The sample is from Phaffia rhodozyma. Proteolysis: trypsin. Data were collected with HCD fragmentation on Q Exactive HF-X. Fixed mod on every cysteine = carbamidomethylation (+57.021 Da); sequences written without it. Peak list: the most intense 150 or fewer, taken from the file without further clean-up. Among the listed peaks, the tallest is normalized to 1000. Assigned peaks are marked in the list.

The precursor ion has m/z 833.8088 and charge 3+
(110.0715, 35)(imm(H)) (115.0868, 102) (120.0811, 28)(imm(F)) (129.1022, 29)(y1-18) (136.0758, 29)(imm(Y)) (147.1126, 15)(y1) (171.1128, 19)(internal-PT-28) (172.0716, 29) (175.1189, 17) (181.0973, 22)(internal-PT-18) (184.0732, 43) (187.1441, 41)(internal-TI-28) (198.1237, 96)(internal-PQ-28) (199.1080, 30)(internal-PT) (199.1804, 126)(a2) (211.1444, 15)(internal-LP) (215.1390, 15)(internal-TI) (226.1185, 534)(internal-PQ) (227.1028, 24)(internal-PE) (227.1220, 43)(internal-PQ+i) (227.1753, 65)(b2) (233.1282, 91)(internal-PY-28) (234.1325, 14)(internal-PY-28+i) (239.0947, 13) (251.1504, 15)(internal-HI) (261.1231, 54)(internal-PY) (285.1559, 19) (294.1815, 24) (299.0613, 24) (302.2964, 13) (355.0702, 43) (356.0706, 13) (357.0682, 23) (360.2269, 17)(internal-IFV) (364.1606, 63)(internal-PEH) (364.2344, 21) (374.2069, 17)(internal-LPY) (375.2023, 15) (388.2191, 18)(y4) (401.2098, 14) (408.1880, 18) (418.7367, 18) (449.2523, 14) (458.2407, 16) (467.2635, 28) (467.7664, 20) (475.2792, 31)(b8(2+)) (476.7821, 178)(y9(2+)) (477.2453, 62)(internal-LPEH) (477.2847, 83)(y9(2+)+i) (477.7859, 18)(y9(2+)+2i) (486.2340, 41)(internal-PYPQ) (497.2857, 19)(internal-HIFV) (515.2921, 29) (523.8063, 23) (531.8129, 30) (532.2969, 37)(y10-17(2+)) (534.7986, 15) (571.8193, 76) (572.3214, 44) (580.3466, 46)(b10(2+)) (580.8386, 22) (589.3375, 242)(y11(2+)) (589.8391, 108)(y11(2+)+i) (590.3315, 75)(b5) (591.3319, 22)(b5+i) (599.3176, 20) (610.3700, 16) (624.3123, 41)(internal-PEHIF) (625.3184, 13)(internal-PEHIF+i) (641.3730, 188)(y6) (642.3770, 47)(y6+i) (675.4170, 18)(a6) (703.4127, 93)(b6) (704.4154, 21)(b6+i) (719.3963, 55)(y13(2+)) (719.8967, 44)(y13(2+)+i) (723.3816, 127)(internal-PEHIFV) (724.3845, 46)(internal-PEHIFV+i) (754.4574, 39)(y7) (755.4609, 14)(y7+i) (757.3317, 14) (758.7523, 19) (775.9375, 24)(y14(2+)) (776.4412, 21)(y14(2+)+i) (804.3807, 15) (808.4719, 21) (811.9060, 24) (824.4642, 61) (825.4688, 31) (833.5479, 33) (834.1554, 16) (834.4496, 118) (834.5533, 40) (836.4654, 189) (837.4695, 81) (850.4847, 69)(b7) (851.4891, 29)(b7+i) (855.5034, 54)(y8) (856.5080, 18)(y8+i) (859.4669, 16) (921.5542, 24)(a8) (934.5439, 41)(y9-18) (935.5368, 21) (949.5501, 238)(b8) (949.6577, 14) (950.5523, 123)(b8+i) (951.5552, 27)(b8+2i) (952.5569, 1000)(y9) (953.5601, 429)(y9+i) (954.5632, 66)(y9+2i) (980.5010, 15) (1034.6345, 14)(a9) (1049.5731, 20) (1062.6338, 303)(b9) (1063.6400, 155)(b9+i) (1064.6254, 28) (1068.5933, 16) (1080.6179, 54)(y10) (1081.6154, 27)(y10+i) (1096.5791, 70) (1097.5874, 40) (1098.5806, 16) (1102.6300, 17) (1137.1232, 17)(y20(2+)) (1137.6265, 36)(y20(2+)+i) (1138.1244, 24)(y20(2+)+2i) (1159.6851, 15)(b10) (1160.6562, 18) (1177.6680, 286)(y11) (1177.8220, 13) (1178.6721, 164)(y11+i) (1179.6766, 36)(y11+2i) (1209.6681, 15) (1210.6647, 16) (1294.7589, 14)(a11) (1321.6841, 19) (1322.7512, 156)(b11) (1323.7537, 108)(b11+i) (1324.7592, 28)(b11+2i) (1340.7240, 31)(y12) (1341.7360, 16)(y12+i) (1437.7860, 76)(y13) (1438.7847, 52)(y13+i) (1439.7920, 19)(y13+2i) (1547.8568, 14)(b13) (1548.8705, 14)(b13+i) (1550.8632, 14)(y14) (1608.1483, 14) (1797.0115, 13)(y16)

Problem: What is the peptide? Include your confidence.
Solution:
  ILPEHIFVLPYPQPTIPRPGSK (prob. 99%)

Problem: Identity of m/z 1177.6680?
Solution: m/z: 1177.6680 | Ion: y11 | Description: the last 11 residues (PQPTIPRPGSK), charge 1+

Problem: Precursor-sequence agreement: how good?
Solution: Referenced to the computed m/z of 833.8089, the error is -0.2 ppm.

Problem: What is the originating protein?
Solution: Methylthioribulose-1-phosphate dehydratase (MDE1, A0A0F7SL87), residues 67 to 88.